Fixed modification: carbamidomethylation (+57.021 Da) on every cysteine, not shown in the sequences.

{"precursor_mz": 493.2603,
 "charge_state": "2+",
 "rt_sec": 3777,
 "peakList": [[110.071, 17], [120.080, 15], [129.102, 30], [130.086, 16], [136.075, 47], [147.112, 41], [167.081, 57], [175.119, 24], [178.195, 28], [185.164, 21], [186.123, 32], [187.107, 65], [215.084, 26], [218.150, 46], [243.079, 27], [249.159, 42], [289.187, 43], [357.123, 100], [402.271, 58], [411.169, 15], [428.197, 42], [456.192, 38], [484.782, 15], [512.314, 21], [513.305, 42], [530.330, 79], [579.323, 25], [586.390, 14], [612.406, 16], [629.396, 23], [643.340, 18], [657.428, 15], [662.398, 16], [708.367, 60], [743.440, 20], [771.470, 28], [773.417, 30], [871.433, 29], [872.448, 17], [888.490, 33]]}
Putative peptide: [Gln->pyro-Glu]-QMNVQLAAK, probability 0.99
Elemental formula: C42H72N12O13S; Monoisotopic mass: 984.5063 Da; Precursor mass error: -0.2 ppm; Intensity explained: 47%; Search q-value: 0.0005; Source protein: Voltage-gated hydrogen channel 1 (HVCN1, Q96D96); Location: 233-241; Taxon: Homo sapiens; Neutral mass: 984.506 Da
Fragment matches:
357.123	b3+
530.330	y5+
402.271	y4+
218.150	y2+
289.187	y3+
513.305	y5-NH3+
428.197	a4+
147.112	y1+
456.192	b4+
129.102	y1-H2O+
243.079	b2+
215.084	a2+
629.396	y6+
743.440	y7+
130.086	y1-NH3+

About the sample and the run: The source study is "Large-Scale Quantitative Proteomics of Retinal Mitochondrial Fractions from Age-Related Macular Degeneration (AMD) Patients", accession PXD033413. Sample source (organism): Homo sapiens. Conditions of this sample: material: retinal pigment epithelium, organelle-enriched fraction; clinical group: early AMD (Minnesota Grading System stage 2). Digestion enzyme: trypsin. For these measurements the instrument was Orbitrap Fusion Lumos.